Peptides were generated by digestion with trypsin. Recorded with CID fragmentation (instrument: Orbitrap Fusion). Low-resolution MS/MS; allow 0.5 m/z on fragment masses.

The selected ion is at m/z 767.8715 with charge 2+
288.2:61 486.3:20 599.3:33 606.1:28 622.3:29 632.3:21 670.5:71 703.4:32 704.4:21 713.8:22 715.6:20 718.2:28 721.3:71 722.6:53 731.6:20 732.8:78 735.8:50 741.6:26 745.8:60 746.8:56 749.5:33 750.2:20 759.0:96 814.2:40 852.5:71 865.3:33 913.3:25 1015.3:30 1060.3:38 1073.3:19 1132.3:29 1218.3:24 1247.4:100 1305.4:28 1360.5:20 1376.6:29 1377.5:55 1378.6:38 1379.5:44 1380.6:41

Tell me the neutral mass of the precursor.
1533.728 Da = 2 × (m/z − 1.00728).

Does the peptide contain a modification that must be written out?
Yes, it carries a TMT 6/10/11-plex tag on the N-terminus and carbamidomethylation on C9.

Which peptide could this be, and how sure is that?
[TMT6plex]-SGTFVMYNC[Carbamidomethyl]AR
Chance of being right: 0.99

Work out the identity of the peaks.
814.2 y6
913.3 y7
1060.3 y8
1218.3 y10
622.3 b4
721.3 b5
852.5 b6
1015.3 b7
1360.5 b10
703.4 b5-H2O
759.0 p-H2O 2+